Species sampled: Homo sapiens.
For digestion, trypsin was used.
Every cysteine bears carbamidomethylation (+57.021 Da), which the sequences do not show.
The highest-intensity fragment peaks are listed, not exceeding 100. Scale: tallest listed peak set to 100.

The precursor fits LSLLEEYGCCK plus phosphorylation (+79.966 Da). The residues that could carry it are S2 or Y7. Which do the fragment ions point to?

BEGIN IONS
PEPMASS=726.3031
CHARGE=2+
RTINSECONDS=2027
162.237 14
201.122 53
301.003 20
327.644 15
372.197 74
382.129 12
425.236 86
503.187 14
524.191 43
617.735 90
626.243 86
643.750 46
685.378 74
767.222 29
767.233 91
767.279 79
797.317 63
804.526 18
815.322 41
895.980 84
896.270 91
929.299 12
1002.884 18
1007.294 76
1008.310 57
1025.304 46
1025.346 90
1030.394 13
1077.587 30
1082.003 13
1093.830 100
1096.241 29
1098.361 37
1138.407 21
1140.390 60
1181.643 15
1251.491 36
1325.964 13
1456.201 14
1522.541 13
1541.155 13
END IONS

The site that agrees with y9^2 at 626.243, b6 at 685.378 and y6 at 896.270 is Y7 and not S2. Modified at Y7: LSLLEEY[+79.9663]GCCK.

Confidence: high, 99%
Ion assignments:
y4	524.191
y5	767.222
y6	896.270
y7	1025.304
y8	1138.407
y9	1251.491
y9^2	626.243
b2	201.122
b6	685.378
y7-H2O	1007.294
y9-NH3^2	617.735